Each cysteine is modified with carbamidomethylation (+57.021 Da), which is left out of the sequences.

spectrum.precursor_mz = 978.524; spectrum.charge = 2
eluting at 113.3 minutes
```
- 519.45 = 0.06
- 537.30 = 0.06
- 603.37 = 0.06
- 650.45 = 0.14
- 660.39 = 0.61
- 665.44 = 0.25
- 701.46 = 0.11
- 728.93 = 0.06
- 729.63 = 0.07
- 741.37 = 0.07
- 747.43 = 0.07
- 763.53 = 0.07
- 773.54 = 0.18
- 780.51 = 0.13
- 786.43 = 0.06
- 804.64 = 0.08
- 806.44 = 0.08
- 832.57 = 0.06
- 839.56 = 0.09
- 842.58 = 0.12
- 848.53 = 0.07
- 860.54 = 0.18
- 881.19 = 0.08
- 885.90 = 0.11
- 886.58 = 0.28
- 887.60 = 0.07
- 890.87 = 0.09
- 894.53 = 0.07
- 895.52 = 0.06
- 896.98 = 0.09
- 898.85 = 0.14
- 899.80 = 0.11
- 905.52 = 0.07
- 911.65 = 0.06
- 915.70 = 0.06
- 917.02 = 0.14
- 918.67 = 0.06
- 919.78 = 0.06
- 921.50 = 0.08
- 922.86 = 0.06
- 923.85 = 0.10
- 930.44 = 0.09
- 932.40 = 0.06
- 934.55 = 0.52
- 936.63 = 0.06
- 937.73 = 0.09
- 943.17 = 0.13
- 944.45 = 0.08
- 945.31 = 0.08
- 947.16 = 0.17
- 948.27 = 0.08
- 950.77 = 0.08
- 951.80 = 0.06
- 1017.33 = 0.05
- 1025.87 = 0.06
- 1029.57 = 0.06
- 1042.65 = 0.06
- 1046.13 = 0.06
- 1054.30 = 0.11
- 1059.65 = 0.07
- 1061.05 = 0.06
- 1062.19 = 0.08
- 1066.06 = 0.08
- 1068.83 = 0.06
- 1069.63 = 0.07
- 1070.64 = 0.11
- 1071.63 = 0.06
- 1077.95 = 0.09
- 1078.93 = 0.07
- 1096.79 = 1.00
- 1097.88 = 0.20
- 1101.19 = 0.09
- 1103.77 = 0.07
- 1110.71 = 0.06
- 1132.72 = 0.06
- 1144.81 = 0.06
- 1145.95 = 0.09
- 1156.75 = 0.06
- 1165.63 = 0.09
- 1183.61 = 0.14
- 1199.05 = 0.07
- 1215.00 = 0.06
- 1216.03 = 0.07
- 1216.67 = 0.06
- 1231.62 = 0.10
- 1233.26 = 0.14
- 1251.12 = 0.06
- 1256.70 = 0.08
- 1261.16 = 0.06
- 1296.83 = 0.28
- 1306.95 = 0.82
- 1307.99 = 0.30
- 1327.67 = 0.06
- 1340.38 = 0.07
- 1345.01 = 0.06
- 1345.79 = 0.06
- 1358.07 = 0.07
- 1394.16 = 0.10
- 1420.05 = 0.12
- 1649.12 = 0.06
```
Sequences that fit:
- FCGGDLPLPILIGSNNIR (prob. 99%)
Explained intensity: 43%
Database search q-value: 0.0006
Species: Gallus gallus
Neutral mass: 1955.033 Da
Labelled peaks:
- 537.30: b5
- 603.37: y5
- 650.45: b6
- 660.39: y6
- 747.43: b7
- 773.54: y7
- 832.57: a8
- 842.58: b8-H2O
- 860.54: b8
- 886.58: y8
- 887.60: y8+i
- 1042.65: a10
- 1070.64: b10
- 1071.63: b10+i
- 1096.79: y10
- 1097.88: y10+i
- 1165.63: b11-H2O
- 1183.61: b11
- 1296.83: b12
- 1306.95: y12
- 1307.99: y12+i
- 1420.05: y13
- 1649.12: y16

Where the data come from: Derived from Gallus gallus. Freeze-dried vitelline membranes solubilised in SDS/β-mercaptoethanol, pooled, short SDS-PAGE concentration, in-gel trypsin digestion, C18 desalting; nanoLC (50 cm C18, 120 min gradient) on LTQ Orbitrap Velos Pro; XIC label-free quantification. Protein digestion was performed with trypsin. The instrument was LTQ Orbitrap Velos. Low-resolution MS/MS; allow 0.5 m/z on fragment masses.